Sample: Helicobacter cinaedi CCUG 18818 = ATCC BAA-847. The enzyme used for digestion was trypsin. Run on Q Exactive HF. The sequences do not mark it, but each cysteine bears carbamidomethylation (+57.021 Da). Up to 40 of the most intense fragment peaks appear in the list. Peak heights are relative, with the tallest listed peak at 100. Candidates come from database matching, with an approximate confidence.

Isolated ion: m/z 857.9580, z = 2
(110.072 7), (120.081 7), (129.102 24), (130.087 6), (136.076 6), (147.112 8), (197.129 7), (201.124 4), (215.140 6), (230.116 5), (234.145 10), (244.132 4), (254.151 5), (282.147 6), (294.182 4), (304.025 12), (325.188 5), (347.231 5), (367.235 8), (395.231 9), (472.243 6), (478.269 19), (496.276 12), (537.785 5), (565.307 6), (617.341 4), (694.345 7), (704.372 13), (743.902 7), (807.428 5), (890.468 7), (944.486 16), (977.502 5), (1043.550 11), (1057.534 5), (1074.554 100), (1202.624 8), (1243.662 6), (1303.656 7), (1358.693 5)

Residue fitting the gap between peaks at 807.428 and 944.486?
Difference 137.058, in line with histidine (H) (residue mass 137.059).

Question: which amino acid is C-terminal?
Lysine [K].

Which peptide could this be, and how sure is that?
IDKDSIVHIESMLSK
Estimated confidence: confident
Could also be: none in contention

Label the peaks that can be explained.
110.07	imm(H)
129.10	y1-H2O
130.09	y1-NH3
147.11	y1
201.12	a2
234.15	y2
347.23	y3
472.24	b4
478.27	y4
565.31	y5
694.35	y6
743.90	y13 2+
807.43	y7
890.47	b8-H2O
944.49	y8
1043.55	y9
1243.66	y11
1358.69	y12

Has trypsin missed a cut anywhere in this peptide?
missed=1; after K3.

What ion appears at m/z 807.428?
The signal at m/z 807.428 is annotated y7: the last 7 residues (IESMLSK), charge 1+.

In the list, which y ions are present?
y1, y2, y3, y4, y5, y6, y7, y8, y9, y11, y12 and y13.